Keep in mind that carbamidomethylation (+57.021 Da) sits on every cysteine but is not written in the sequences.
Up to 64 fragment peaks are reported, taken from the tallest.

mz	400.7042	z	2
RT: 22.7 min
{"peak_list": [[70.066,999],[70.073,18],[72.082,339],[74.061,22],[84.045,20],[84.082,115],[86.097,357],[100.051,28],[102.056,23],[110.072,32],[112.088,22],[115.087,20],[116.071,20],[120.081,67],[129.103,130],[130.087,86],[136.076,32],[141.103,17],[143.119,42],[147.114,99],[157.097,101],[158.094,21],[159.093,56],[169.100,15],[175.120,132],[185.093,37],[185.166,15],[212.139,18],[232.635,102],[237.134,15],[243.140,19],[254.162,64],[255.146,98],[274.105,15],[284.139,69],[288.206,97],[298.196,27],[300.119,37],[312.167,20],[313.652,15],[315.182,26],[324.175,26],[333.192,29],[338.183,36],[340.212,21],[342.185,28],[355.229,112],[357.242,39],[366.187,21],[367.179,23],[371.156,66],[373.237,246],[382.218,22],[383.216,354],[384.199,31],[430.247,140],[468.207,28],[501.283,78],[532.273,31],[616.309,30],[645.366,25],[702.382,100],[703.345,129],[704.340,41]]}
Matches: {"PSDAPWK": 0.99}
Modified residues: none | Chemical formula: C37H53N9O11 | Intensity explained: 43% | Bond coverage: 6 of 6 | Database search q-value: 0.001 | Source protein: Amine oxidase [flavin-containing] B (MAOB, P27338) | Protein's organism: Homo sapiens | Precursor neutral mass: 799.394 Da | Residues the ladder does not order: none
Identified fragments: immonium P (70.066) | immonium K-NH3 (84.082) | y1-H2O (129.103) | y1-NH3 (130.087) | y1 (147.114) | a2 (157.097) | immonium W (159.093) | b2 (185.093) | internal SDA (274.105) | b3 (300.119) | y2-H2O (315.182) | y2 (333.192) | b4 (371.156) | y3 (430.247) | b5 (468.207) | y4 (501.283) | y5 (616.309) | y6 (703.345)

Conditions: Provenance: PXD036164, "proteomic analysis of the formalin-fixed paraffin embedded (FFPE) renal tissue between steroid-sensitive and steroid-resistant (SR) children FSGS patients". In terms of species, the sample is from Homo sapiens. Sample details: material: kidney biopsy, formalin-fixed paraffin-embedded; clinical group: focal segmental glomerulosclerosis (children). The peptides result from digestion with trypsin. For these measurements the instrument was Q Exactive HF and fragmentation was done by HCD.